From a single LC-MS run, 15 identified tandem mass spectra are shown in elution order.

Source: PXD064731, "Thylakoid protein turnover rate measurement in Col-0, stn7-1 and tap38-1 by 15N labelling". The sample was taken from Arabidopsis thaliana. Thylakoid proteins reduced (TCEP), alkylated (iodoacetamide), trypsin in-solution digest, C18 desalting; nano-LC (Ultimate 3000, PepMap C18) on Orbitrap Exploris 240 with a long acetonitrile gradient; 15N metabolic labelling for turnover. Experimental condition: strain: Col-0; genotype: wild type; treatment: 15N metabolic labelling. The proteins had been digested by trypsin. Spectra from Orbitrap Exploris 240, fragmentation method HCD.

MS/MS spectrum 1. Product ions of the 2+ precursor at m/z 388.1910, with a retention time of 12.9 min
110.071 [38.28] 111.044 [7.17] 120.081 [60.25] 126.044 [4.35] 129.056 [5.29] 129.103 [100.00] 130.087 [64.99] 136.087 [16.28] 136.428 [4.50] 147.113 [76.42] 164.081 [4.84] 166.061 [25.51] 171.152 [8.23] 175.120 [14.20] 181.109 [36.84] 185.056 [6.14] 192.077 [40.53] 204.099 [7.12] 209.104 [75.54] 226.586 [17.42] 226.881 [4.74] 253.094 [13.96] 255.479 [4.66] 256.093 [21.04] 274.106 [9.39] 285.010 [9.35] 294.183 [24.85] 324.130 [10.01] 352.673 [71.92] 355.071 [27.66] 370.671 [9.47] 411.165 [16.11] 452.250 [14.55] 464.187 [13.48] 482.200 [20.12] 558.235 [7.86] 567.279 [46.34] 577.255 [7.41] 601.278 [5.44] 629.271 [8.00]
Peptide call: AHDSAFK
Estimated confidence: 99%
Identified fragments: {"y1-H2O": 129.10, "y1": 147.11, "b2": 209.10, "y6(2+)": 352.67, "y1-NH3": 130.09, "Imm-F": 120.08, "y5": 567.28, "Imm-H": 110.07, "a2": 181.11, "y2": 294.18, "DSA-H2O internal": 256.09, "b5": 482.20, "b4": 411.17, "y4": 452.25, "HD internal": 253.09, "b5-H2O": 464.19, "b3": 324.13, "DSA internal": 274.11, "b6": 629.27, "a6": 601.28}

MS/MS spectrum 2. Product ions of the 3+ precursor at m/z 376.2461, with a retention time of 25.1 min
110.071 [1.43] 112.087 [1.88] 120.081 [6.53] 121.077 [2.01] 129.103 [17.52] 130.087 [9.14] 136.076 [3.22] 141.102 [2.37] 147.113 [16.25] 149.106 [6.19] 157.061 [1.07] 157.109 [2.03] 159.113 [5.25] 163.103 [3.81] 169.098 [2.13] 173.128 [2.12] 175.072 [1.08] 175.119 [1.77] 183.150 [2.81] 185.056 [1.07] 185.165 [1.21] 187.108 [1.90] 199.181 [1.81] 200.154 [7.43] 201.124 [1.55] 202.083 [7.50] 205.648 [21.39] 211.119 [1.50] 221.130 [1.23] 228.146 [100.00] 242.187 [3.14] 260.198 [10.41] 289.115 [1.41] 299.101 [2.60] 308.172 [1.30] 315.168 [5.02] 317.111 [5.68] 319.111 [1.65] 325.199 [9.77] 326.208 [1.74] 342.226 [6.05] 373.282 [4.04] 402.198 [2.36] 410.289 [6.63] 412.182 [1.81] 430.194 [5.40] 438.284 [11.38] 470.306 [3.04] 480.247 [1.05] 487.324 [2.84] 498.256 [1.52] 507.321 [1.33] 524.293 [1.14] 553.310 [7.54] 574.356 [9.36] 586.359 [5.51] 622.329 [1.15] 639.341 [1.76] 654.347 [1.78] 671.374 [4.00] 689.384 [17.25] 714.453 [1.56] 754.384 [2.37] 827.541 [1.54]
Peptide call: LSVLKPQTLK
Estimated confidence: 90%
Identified fragments: {"y1-H2O": 129.10, "y1": 147.11, "y2": 260.20, "y1-NH3": 130.09, "y5": 586.36, "y2-H2O": 242.19, "a2": 173.13, "y6": 714.45, "b2": 201.12, "y7": 827.54, "y9(2+)": 507.32}

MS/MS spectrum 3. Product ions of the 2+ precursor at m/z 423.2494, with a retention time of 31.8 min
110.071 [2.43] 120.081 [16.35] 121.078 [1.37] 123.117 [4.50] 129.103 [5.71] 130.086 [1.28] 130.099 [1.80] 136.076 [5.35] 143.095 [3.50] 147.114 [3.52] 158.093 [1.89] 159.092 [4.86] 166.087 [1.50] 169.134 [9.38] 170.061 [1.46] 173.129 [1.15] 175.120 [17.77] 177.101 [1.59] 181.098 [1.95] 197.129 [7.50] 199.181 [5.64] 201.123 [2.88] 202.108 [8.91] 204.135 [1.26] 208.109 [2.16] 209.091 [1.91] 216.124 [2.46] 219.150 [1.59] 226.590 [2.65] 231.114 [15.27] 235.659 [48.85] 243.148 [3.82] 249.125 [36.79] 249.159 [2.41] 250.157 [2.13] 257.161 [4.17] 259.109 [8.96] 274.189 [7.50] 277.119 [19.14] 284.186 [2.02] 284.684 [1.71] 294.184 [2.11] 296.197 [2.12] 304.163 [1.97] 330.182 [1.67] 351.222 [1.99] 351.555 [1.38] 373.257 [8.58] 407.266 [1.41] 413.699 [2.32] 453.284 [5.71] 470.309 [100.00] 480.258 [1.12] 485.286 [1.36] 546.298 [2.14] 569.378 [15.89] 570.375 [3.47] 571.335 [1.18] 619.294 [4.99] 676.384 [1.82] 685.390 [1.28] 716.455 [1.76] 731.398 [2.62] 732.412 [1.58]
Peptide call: EFVPVVR
Estimated confidence: 99%
Identified fragments: {"y4": 470.31, "y4(2+)": 235.66, "a2": 249.13, "b2": 277.12, "y1": 175.12, "Imm-F": 120.08, "y5": 569.38, "VP-CO internal": 169.13, "b2-H2O": 259.11, "y3": 373.26, "VP internal": 197.13, "y2": 274.19, "y4-NH3": 453.28, "y2-NH3": 257.16, "VPV internal": 296.20, "y1-NH3": 158.09, "y6": 716.46}

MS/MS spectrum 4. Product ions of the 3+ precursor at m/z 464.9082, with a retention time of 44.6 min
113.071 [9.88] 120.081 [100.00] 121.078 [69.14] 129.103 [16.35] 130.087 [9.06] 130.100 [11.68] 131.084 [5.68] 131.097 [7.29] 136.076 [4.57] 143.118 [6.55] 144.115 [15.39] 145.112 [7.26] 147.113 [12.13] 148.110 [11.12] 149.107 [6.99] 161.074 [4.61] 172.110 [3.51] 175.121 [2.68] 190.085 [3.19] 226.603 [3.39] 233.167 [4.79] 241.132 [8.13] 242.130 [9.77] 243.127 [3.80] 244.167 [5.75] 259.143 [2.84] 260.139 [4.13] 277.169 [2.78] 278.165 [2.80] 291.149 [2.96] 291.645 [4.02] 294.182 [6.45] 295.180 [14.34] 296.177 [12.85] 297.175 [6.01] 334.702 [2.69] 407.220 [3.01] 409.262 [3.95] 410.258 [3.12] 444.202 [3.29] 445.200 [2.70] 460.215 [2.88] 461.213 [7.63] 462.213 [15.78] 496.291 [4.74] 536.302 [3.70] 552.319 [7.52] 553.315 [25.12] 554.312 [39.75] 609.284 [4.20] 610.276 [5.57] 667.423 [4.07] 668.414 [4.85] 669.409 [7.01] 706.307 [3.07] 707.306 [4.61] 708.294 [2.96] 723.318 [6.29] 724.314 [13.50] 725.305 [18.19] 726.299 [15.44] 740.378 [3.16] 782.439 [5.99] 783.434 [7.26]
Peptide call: AVIRDIDFGAC[+57.0215]R
Estimated confidence: 90%
Identified fragments: {"Imm-F": 120.08, "y6": 725.31, "b7": 783.43, "a2": 143.12, "y5": 610.28, "b6": 668.41, "b5(2+)": 278.17, "y4-H2O": 445.20, "y1": 175.12}

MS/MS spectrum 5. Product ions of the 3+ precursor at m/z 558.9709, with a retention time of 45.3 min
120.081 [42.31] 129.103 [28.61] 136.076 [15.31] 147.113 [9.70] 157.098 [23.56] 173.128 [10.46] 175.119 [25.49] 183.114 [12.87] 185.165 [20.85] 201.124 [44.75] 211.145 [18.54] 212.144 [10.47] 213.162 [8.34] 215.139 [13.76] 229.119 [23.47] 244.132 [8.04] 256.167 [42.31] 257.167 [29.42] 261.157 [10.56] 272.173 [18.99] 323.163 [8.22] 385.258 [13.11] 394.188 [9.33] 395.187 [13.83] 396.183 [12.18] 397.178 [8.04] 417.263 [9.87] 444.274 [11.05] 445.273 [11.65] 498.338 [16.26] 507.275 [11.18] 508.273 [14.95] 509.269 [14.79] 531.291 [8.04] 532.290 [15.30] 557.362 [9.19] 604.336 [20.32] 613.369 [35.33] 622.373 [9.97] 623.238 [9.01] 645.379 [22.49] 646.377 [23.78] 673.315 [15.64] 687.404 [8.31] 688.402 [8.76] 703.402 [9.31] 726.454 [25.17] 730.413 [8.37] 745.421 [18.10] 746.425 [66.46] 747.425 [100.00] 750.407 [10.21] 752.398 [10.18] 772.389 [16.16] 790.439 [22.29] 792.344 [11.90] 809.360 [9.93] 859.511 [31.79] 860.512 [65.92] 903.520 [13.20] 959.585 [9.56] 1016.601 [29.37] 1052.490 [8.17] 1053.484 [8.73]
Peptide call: DSKNDIVLSVTELNK
Estimated confidence: 90%
Identified fragments: {"y1-H2O": 129.10, "y7": 790.44, "y5": 604.34, "b7": 772.39, "b6": 673.32, "y8": 903.52, "y2": 261.16, "y1": 147.11, "y6": 703.40, "y2-NH3": 244.13}

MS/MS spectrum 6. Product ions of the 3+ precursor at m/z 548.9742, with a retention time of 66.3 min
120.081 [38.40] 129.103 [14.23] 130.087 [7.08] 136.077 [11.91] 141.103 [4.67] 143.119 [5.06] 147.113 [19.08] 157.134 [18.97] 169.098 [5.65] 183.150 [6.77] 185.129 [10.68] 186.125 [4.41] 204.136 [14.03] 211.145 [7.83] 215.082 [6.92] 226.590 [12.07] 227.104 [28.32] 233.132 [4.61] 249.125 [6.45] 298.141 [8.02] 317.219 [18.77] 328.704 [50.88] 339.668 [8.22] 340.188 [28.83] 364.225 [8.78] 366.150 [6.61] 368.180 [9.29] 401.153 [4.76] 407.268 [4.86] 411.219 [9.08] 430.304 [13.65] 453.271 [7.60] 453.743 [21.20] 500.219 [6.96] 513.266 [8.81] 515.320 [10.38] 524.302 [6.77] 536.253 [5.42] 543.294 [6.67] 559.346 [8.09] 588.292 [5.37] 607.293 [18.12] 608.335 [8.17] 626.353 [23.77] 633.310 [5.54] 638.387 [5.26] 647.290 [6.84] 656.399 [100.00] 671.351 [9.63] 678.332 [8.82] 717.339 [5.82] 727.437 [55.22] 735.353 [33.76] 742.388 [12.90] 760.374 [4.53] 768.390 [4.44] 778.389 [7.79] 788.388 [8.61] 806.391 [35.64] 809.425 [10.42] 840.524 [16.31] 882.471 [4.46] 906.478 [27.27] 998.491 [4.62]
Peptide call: IPLSSQLPGDMVFIK
Estimated confidence: 90%
Identified fragments: {"Imm-F": 120.08, "y8": 906.48, "b6": 626.35, "y8(2+)": 453.74, "y1": 147.11, "y1-H2O": 129.10, "y3(2+)": 204.14, "y7": 809.43, "PLSSQ internal": 513.27, "b2": 211.15, "y1-NH3": 130.09, "PGDMV internal": 500.22, "PGDMVF internal": 647.29, "a2": 183.15, "prec-NH3(3+)": 543.29, "y3": 407.27, "PGDM internal": 401.15}
Further peaks fit a co-eluting peptide: FAM[+15.9949]LGAAGAIAPEILGK (3+), giving y3 317.22, b3 366.15, y4 430.30, b5 536.25, y5 559.35, b6 607.29, y6 656.40, b7 678.33, y7 727.44, b8 735.35, b9 806.39, y8 840.52

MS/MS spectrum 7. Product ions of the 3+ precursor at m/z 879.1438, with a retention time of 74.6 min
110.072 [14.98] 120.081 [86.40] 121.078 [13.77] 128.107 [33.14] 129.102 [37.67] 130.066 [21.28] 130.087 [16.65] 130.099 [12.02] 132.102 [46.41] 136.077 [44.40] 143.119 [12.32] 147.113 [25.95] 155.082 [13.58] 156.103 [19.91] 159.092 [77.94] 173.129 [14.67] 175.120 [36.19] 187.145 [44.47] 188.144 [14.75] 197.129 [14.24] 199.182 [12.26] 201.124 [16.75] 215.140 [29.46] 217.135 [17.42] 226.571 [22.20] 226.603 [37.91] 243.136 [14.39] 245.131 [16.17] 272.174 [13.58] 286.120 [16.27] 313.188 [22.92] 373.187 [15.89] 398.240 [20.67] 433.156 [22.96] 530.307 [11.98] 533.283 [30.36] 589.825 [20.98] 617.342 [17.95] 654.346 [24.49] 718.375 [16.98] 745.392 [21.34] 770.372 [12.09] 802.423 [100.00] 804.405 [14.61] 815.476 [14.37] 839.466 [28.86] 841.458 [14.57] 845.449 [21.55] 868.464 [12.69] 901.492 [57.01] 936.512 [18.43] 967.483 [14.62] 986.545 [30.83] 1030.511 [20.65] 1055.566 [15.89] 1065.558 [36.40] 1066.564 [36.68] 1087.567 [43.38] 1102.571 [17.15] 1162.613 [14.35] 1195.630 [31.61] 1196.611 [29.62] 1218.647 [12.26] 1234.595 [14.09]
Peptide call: VPVVNVEAQELEAGLWVGQSAANVR
Estimated confidence: 90%
Identified fragments: {"y8": 802.42, "Imm-W": 159.09, "y9": 901.49, "y10": 1087.57, "b10 isotope": 1066.56, "b10": 1065.56, "y1": 175.12, "VVN internal": 313.19, "y7": 745.39, "b9": 936.51, "y6": 617.34, "b2": 197.13, "y5": 530.31}

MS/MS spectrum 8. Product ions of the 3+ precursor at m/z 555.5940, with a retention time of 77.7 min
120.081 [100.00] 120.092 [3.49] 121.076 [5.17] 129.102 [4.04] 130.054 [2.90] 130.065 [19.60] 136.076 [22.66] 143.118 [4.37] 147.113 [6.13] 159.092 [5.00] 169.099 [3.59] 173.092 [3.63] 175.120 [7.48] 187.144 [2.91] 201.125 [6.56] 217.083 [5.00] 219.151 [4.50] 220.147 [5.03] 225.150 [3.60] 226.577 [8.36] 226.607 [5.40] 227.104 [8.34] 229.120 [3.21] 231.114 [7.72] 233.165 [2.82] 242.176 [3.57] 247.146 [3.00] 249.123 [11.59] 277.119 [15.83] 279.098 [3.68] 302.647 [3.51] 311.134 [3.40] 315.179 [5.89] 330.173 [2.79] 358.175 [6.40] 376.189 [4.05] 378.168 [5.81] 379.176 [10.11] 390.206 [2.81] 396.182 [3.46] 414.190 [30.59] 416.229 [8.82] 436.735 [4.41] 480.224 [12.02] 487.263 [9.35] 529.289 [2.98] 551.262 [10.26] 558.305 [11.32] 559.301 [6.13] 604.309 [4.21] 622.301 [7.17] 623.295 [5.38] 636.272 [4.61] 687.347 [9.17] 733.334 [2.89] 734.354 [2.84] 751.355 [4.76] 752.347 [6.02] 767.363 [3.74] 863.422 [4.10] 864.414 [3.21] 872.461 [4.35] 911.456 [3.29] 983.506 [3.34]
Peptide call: EFVYDLFEAATGM[+15.9949]R
Estimated confidence: 99%
Identified fragments: {"Imm-F": 120.08, "Imm-Y": 136.08, "b2": 277.12, "y4": 480.22, "a2": 249.12, "y6-CH4SO": 558.31, "y5": 551.26, "y3": 379.18, "y5-CH4SO": 487.26, "y7-CH4SO": 687.35, "y4-CH4SO": 416.23, "y1": 175.12, "y6": 622.30, "DL-CO internal": 201.13, "b3-H2O": 358.18, "y3-CH4SO": 315.18, "VYD internal": 378.17, "b5-H2O": 636.27, "FV-CO internal": 219.15, "b3": 376.19, "b6": 767.36, "YD internal": 279.10, "AT internal": 173.09, "y6-H2O(2+)": 302.65, "DL internal": 229.12, "FV internal": 247.15, "y7-H2O": 733.33, "LFE internal": 390.21}

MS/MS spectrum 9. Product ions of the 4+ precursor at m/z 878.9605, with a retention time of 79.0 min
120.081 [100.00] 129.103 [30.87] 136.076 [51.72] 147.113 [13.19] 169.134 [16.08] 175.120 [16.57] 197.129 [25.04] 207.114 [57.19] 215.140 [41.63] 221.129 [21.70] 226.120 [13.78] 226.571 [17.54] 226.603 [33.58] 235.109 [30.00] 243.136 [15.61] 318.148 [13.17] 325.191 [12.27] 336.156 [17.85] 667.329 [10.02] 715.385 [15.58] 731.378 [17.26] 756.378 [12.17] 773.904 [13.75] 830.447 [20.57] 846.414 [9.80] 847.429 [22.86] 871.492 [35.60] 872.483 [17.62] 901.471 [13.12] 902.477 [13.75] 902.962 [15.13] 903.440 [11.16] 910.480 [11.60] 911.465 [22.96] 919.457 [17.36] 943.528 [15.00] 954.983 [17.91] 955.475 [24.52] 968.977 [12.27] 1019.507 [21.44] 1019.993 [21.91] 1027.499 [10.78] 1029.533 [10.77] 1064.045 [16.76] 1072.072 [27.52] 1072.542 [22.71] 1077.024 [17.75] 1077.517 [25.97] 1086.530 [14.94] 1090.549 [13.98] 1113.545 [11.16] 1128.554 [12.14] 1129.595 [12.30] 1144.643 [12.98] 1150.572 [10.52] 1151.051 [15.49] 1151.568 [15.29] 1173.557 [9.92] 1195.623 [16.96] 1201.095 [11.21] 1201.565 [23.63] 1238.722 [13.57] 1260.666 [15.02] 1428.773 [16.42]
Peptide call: ELVDDLAMQAVANPQVQYVSIEDIPEEIKQK
Estimated confidence: 90%
Identified fragments: {"Imm-Y": 136.08, "a2": 215.14, "y7": 871.49, "y1-H2O": 129.10, "y18(2+)": 1072.07, "y27(3+)": 1019.51, "y12": 1428.77, "b2": 243.14, "PQVQYV internal": 715.39, "b10": 1086.53, "y1": 147.11, "y15-NH3(2+)": 901.47, "b7": 756.38, "b6-H2O": 667.33}

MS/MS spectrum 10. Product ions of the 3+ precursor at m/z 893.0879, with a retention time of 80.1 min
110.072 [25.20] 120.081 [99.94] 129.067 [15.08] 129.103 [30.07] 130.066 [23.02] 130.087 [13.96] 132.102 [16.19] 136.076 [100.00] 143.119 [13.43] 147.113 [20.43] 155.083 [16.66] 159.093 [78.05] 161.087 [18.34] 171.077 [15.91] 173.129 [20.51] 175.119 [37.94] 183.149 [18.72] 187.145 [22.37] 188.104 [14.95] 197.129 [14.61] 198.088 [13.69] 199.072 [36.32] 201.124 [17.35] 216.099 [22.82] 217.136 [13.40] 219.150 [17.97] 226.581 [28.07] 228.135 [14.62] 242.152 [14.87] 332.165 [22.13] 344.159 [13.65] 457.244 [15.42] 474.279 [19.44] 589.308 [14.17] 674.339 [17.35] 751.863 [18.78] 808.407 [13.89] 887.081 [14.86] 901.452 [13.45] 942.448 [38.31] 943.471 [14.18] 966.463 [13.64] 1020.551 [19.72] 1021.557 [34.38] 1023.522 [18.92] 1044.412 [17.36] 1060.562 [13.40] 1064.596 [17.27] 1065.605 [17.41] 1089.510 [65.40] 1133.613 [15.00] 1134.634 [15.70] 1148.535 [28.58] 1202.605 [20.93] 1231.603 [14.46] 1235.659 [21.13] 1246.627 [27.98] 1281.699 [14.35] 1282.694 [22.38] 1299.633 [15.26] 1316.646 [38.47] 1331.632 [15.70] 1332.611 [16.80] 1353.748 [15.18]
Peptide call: QSSSELDEGELWNIFSEHDWIR
Estimated confidence: 99%
Identified fragments: {"Imm-F": 120.08, "Imm-W": 159.09, "y8": 1089.51, "y10": 1316.65, "y7": 942.45, "y1": 175.12, "b2-NH3": 199.07, "Imm-H": 110.07, "b2": 216.10, "y9": 1202.61, "y3": 474.28, "y11(2+)": 751.86, "b10-H2O": 1044.41, "y10-NH3": 1299.63, "a2": 188.10, "prec-H2O(3+)": 887.08, "NI internal": 228.14, "y4": 589.31, "y12(2+)": 808.41, "b2-H2O": 198.09, "y14(2+)": 901.45}

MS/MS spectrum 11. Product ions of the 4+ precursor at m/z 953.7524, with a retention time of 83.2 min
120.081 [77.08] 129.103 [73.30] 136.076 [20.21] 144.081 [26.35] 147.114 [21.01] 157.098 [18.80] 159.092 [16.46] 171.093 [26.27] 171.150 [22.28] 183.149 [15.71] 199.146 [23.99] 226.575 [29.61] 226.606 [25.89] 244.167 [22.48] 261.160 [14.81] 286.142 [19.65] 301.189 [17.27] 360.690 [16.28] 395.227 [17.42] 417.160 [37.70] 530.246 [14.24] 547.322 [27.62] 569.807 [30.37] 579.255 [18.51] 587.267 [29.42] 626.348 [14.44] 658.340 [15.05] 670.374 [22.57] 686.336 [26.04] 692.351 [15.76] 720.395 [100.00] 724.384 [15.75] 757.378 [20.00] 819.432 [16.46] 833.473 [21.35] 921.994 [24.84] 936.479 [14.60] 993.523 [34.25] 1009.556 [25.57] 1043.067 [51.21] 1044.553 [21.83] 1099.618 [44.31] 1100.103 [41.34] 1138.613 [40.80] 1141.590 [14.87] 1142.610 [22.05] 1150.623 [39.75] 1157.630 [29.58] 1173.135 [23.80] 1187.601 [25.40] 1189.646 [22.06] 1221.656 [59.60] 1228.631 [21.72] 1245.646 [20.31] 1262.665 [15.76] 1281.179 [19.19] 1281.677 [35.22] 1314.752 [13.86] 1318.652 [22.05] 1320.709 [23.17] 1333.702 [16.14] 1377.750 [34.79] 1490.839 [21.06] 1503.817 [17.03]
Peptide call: VVVKDEPLEEISEFLVDNDDVLDKESIVSALKPK
Estimated confidence: 90%
Identified fragments: {"Imm-F": 120.08, "y1-H2O": 129.10, "y19(2+)": 1043.07, "y20(2+)": 1099.62, "b10": 1138.61, "y23(2+) isotope": 1281.68, "y18(2+)": 993.52, "b10(2+)": 569.81, "b9": 1009.56, "b2": 199.15, "y21(2+)": 1173.14, "b12-H2O": 1320.71, "b6": 670.37, "y2": 244.17, "a2": 171.15, "y22-H2O(2+)": 1228.63, "y1": 147.11, "y23(2+)": 1281.18, "b11(2+)": 626.35, "y12": 1314.75}

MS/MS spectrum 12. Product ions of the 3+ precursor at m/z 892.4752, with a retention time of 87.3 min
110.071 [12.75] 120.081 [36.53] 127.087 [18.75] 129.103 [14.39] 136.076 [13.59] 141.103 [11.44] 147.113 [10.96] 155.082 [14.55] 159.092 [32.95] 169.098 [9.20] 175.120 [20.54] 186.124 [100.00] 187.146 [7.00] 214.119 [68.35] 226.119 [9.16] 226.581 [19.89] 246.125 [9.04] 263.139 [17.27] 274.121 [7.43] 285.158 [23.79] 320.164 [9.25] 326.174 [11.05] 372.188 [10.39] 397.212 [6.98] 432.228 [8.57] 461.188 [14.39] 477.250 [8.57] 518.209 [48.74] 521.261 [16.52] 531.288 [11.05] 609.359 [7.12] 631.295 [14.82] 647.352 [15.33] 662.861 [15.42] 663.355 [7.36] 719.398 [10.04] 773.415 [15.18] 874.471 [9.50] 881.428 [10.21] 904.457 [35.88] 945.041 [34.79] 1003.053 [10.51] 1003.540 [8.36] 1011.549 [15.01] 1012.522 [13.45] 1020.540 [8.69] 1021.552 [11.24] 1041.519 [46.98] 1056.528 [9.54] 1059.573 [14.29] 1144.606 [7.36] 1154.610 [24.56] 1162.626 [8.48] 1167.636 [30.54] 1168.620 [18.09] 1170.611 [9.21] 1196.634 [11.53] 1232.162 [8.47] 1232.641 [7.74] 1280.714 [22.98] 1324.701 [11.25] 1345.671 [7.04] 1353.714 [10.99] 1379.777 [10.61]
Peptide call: NVASWNDPLDALVLGVHQVGLSGWK
Estimated confidence: 99%
Identified fragments: {"a2": 186.12, "b2": 214.12, "y18(2+)": 945.04, "Imm-W": 159.09, "y11": 1167.64, "b3": 285.16, "y12": 1280.71, "y6": 647.35, "y9": 1011.55, "y1-H2O": 129.10, "y20(2+)": 1059.57, "Imm-H": 110.07, "DPL internal": 326.17, "y1": 147.11, "y13": 1379.78, "b4": 372.19, "y8": 874.47, "y4": 477.25, "PLDALV internal": 609.36, "PLDA internal": 397.21}

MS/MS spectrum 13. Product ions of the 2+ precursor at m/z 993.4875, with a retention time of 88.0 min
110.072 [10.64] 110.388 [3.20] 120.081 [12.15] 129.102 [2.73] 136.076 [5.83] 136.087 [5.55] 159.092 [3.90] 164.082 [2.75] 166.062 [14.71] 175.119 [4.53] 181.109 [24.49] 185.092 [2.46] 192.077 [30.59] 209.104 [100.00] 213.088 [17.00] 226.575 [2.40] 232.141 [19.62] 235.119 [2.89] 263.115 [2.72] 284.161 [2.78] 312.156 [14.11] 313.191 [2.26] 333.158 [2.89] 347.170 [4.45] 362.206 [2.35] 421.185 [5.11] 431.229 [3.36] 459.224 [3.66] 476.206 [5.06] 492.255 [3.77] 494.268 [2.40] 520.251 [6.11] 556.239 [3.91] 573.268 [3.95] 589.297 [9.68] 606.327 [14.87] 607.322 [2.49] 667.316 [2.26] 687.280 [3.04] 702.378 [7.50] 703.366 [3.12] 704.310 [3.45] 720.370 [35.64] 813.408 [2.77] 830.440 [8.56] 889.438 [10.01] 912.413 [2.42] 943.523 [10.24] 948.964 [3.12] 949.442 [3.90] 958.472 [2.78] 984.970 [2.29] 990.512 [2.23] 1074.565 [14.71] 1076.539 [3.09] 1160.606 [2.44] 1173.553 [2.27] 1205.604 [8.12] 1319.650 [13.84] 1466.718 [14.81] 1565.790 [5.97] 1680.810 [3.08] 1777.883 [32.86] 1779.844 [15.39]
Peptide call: AHPDVFNMMLQILEDGR
Estimated confidence: 99%
Identified fragments: {"b2": 209.10, "y15": 1777.88, "a2": 181.11, "y2": 232.14, "PD internal": 213.09, "y12": 1466.72, "y9": 1074.57, "PDV internal": 312.16, "y11": 1319.65, "Imm-F": 120.08, "Imm-H": 110.07, "y8": 943.52, "y15(2+)": 889.44, "y5": 589.30, "y7": 830.44, "y10": 1205.60, "y6": 702.38, "b5": 520.25, "y13": 1565.79, "b4": 421.19, "y4": 476.21, "y1": 175.12, "y3": 347.17, "PDVFN internal": 573.27, "a5": 492.26, "PDVF internal": 459.22, "PDVFNM internal": 704.31, "y16-H2O(2+)": 948.96, "y14": 1680.81, "HP internal": 235.12, "y7-NH3": 813.41, "PD-CO internal": 185.09, "b8": 912.41, "prec-NH3(2+)": 984.97, "b6": 667.32}

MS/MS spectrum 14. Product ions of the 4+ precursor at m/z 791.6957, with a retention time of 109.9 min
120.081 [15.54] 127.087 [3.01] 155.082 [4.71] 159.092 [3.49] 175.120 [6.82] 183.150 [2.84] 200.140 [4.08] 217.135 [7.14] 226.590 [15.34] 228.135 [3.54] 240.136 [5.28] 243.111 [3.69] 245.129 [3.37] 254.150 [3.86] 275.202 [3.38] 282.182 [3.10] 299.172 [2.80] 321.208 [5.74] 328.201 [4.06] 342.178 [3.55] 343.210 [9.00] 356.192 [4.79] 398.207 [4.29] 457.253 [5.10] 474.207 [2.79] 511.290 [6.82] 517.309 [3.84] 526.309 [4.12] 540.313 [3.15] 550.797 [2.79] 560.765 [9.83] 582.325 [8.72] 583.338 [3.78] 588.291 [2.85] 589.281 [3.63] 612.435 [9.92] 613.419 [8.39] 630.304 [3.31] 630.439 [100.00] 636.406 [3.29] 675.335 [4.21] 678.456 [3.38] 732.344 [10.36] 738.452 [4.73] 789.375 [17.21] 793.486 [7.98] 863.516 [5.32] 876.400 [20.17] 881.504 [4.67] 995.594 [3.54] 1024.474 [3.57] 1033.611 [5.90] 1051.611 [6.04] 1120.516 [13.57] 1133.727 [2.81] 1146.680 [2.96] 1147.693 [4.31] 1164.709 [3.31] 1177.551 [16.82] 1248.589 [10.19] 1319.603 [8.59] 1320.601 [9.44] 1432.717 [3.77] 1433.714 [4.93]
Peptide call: GSLGTIAPLAIGLIVGANILAAGPFSGGSMNPAR
Estimated confidence: 90%
Identified fragments: {"y9": 876.40, "y8": 789.38, "y12": 1177.55, "Imm-F": 120.08, "y11": 1120.52, "y7": 732.34, "y13": 1248.59, "y11(2+)": 560.77, "y14 isotope": 1320.60, "y3": 343.21, "b7-H2O": 582.33, "y14": 1319.60, "PF-CO internal": 217.14, "y1": 175.12, "b6-H2O": 511.29, "b12": 1051.61, "b12-H2O": 1033.61, "b10-H2O": 863.52, "b3-H2O": 240.14, "y4": 457.25, "y15 isotope": 1433.71, "GANI internal": 356.19, "GP internal": 155.08, "b10": 881.50, "b5-H2O": 398.21, "y6": 675.34, "NI-CO internal": 200.14, "y15": 1432.72, "GAN internal": 243.11, "y12(2+)": 589.28, "VGAN internal": 342.18, "NI internal": 228.14, "PF internal": 245.13, "b13": 1164.71, "IAP internal": 282.18, "GP-CO internal": 127.09, "b13-H2O": 1146.68, "y5": 588.29, "ANI internal": 299.17}

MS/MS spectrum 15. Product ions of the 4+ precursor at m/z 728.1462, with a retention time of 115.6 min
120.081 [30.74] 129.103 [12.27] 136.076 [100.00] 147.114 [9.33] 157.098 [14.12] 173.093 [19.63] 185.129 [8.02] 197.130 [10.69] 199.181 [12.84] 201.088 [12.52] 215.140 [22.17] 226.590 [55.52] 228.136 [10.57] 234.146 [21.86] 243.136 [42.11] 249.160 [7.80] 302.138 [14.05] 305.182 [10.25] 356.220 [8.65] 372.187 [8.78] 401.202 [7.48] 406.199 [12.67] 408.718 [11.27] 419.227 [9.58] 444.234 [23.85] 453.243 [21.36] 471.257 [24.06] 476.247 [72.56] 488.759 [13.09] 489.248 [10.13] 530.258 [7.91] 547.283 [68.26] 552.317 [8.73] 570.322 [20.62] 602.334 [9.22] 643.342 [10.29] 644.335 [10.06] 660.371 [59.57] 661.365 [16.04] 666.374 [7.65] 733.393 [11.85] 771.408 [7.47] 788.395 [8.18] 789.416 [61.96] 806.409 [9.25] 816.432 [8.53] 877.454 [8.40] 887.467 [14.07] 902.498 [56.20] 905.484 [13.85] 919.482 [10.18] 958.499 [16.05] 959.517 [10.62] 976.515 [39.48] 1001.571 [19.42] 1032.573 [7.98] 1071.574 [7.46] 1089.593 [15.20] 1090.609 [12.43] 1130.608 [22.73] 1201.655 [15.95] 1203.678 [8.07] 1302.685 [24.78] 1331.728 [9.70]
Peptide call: VGATAAVYTAAILEYLTAEVLELAGNASK
Estimated confidence: 99%
Identified fragments: {"Imm-Y": 136.08, "y5": 476.25, "y6": 547.28, "y8": 789.42, "y7": 660.37, "y9": 902.50, "LE internal": 243.14, "b11": 976.52, "y13": 1302.69, "b6": 471.26, "y11": 1130.61, "LT internal": 215.14, "y2": 234.15, "b6-H2O": 453.24, "b7": 570.32, "AT internal": 173.09, "y10": 1001.57, "b11-H2O": 958.50, "y12": 1201.66, "b12": 1089.59, "b2": 157.10, "b10-H2O": 887.47, "TAE internal": 302.14, "b10": 905.48, "LEY internal": 406.20, "AE internal": 201.09, "a2": 129.10, "b8": 733.39, "LT-H2O internal": 197.13, "b3": 228.14, "y7-NH3": 643.34, "y3": 305.18, "b14": 1331.73, "y4": 419.23, "y1": 147.11, "b7-H2O": 552.32, "ILE internal": 356.22, "b9-H2O": 816.43, "AI internal": 185.13, "y6-NH3": 530.26, "TAEV internal": 401.20, "y8-H2O": 771.41, "b12-H2O": 1071.57}